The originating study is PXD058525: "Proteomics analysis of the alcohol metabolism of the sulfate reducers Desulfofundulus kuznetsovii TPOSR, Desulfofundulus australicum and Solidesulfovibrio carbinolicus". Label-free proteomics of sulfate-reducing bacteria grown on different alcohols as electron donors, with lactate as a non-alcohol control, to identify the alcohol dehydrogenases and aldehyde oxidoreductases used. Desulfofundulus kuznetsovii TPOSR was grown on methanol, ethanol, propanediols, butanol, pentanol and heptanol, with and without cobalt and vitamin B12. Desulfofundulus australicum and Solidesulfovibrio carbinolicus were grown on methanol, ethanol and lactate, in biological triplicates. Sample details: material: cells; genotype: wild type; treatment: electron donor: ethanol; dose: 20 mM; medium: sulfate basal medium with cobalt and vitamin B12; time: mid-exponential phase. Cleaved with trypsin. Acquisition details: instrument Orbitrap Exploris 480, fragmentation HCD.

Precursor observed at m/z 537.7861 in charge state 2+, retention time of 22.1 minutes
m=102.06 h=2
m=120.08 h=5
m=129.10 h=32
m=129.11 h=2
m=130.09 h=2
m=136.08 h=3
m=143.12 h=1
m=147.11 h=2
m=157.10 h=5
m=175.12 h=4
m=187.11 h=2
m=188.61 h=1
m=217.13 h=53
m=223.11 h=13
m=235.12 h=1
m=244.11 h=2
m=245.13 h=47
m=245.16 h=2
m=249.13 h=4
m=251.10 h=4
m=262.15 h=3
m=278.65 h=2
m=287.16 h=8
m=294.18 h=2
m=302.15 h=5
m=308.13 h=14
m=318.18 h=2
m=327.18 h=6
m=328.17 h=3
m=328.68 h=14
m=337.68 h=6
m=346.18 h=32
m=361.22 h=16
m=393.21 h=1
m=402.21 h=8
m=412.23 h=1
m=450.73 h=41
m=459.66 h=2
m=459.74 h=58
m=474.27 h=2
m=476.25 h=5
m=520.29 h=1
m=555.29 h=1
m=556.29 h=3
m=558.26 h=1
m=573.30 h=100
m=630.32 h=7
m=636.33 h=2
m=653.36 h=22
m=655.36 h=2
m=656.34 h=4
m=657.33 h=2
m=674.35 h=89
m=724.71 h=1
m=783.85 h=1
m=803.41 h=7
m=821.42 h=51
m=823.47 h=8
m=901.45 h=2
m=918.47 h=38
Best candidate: GVPFTPDVSR, very high
Mods: none
Share of listed intensity explained: 77%
Protein match: YicC family protein (C3Y92_05495, A0A4P6HIS1)
Peak labels: imm F 120.08, a2 129.10, imm R 129.11, b2 157.10, y1 175.12, internal-VS 187.11, y2-NH3 245.13, internal-FT 249.13, y2 262.15, y5++ 287.16, y6-H2O++ 328.68, y6++ 337.68, internal-PFT 346.18, y3 361.22, y7-H2O++ 402.21, y8-H2O++ 450.73, y8++ 459.74, y4 476.25, y5-H2O 555.29, internal-PFTPD 558.26, y5 573.30, y6-H2O 656.34, y6-NH3 657.33, y6 674.35, y7-H2O 803.41, y7 821.42, y8-NH3 901.45, y8 918.47